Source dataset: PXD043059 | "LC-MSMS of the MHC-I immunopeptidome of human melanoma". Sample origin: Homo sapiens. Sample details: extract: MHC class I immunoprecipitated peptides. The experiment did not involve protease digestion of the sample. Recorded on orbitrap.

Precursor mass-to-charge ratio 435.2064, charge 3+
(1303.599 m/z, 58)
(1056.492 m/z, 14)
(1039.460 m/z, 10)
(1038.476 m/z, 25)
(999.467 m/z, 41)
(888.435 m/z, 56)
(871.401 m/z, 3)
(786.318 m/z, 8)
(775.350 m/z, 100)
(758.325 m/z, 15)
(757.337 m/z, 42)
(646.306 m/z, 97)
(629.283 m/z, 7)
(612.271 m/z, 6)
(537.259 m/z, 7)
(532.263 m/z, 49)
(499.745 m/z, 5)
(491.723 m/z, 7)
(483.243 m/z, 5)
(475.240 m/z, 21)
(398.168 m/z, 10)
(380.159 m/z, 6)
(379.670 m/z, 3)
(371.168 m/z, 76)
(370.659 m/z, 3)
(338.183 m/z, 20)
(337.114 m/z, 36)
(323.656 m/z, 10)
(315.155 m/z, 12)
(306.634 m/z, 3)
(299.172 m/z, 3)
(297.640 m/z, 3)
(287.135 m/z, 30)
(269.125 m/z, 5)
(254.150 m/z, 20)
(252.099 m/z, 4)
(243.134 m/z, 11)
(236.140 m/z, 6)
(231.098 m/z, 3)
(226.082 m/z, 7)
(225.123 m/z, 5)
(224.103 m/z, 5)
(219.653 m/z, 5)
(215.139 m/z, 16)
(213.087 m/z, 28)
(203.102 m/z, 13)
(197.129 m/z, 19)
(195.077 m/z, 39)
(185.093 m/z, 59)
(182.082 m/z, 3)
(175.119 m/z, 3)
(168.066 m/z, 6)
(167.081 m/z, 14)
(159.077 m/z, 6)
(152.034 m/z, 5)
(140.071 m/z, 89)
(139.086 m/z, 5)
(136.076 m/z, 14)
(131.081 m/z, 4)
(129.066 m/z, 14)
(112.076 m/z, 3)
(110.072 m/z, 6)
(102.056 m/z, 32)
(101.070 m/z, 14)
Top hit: ETGQIENGHRY
Match probability: 99%
Other contenders: -
PTMs: none | Elemental formula: C54H82N18O20 | Precursor mass error: +1.6 ppm
Fragment ions: [(101.070, "Imm-Q"), (102.056, "a1"), (110.072, "Imm-H"), (131.081, "int. TG-CO"), (136.076, "Imm-Y"), (159.077, "int. TG"), (182.082, "y1"), (203.102, "a2"), (213.087, "b2-H2O"), (215.139, "int. IE-CO"), (225.123, "int. IE-H2O"), (231.098, "b2"), (243.134, "int. IE"), (269.125, "int. TGQ-H2O"), (287.135, "int. TGQ"), (299.172, "int. GQI"), (323.656, "y5++"), (338.183, "y2"), (398.168, "b4-H2O"), (475.240, "y3"), (499.745, "y8-H2O++"), (532.263, "y4"), (537.259, "y9++"), (629.283, "y5-NH3"), (646.306, "y5"), (757.337, "y6-H2O"), (758.325, "y6-NH3"), (775.350, "y6"), (871.401, "y7-NH3"), (888.435, "y7"), (999.467, "y8-NH3"), (1056.492, "y9-NH3"), (1303.599, "p")]